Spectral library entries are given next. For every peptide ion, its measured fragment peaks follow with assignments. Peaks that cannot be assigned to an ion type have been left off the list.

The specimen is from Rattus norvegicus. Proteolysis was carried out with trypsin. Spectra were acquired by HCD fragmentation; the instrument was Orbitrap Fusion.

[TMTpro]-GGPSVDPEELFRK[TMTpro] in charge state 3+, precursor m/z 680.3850
120.08; 0.21 [immonium F]
305.21; 0.47 [whole tag]
356.14; 0.18 [internal-PEE]
362.24; 0.29 [b1]
399.19; 0.16 [internal-PSVD]
419.26; 0.34 [b2]
434.29; 0.13 [y4^2+]
451.32; 0.60 [y1]
498.81; 0.21 [y5^2+]
590.39; 0.10 [y2-NH3]
603.34; 0.22 [b4]
611.86; 1.00 [y7^2+]
702.41; 0.10 [b5]
737.46; 0.11 [y3-NH3]
772.40; 0.15 [internal-PEELFR]
817.44; 1.00 [b6]
1222.71; 0.56 [y7]
Match confidence: high

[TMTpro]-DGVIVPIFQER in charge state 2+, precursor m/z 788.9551
120.08; 0.16 [immonium F]
158.09; 0.12 [y1-NH3]
175.12; 0.45 [y1]
183.15; 0.17 [internal-PI-CO]
197.13; 0.04 [internal-VP]
211.14; 0.20 [internal-PI]
270.18; 0.07 [internal-GVI]
276.13; 0.13 [internal-FQ]
287.13; 0.09 [y2-NH3]
304.16; 0.07 [y2]
305.21; 0.13 [whole tag]
358.21; 0.09 [internal-PIF]
405.18; 0.08 [internal-FQE]
415.19; 0.06 [y3-NH3]
420.24; 0.34 [b1]
432.22; 0.05 [y3]
477.26; 0.22 [b2]
486.27; 0.12 [internal-PIFQ]
548.34; 0.23 [a3]
562.26; 0.10 [y4-NH3]
576.33; 0.51 [b3]
579.29; 0.08 [y4]
615.31; 0.11 [internal-PIFQE]
661.42; 0.04 [a4]
689.42; 0.50 [b4]
772.40; 0.20 [y6-NH3]
871.47; 0.04 [y7-NH3]
888.49; 0.15 [y7]
1001.58; 0.15 [y8]
1100.64; 0.04 [y9]
1157.67; 1.00 [y10]
Match confidence: high

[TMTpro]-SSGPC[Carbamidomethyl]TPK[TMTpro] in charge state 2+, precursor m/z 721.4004
258.09; 0.03 [internal-PC[Carbamidomethyl]]
305.21; 0.23 [whole tag]
364.25; 0.07 [a1]
392.25; 0.28 [b1]
451.28; 0.05 [a2]
451.32; 0.20 [y1]
461.27; 0.06 [b2-H2O]
479.28; 0.17 [b2]
508.31; 0.02 [a3]
518.29; 0.04 [b3-H2O]
530.36; 0.02 [y2-H2O]
536.30; 0.22 [b3]
548.37; 1.00 [y2]
631.41; 0.02 [y3-H2O]
649.42; 0.10 [y3]
765.39; 0.09 [a5]
793.38; 0.18 [b5]
866.44; 0.15 [a6]
876.42; 0.05 [b6-H2O]
894.43; 0.23 [b6]
906.50; 0.09 [y5]
963.52; 0.07 [y6]
1050.56; 0.06 [y7]
Match confidence: high